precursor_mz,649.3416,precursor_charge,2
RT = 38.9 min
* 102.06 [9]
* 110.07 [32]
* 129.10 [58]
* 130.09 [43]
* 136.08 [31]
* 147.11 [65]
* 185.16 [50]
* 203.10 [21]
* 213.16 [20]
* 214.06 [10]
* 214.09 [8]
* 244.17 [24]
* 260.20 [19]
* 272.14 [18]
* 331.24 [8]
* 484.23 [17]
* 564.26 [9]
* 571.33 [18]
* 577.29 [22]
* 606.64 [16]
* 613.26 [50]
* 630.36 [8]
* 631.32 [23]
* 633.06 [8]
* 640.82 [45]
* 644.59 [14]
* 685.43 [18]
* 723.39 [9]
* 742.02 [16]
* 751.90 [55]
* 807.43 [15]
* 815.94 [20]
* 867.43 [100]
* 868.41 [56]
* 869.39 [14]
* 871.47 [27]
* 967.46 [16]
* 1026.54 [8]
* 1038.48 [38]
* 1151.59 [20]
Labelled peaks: 147.11 is y1 +K; 260.20 is y2 +L; 331.24 is y3 +A; 685.43 is y7; 1026.54 is y10 +PED; 272.14 is b2 +RD; 613.26 is b5 +PED; 967.46 is b9; 484.23 is b9 2+; 1038.48 is b10 +A; 1151.59 is b11 +L; 129.10 is y1-H2O; 130.09 is y1-NH3; 640.82 is prec-NH3 2+; 102.06 is immonium E
ID: RDPEDPSAVALK [highly likely]
Modified residues: none | Formula: C55H92N16O20 | Precursor error: +1.0 ppm | Matched intensity: 41% | Cleavages seen: 5 of 11 | From protein: Phosphatidylinositol 4-kinase beta (Pi4kb, Q8BKC8) | Taxon: Mus musculus | Order not fixed by the main ion series: R1-D2, P3-D5, P6-V9

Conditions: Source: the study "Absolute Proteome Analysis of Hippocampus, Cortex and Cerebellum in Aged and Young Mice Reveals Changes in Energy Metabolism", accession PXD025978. The sample was sourced from Mus musculus. Experimental condition: strain: C57BL/10J; extract: SDS lysate, MED FASP LysC and trypsin digest. The digest was prepared with trypsin. Fragmentation by HCD; spectra measured on Q Exactive HF.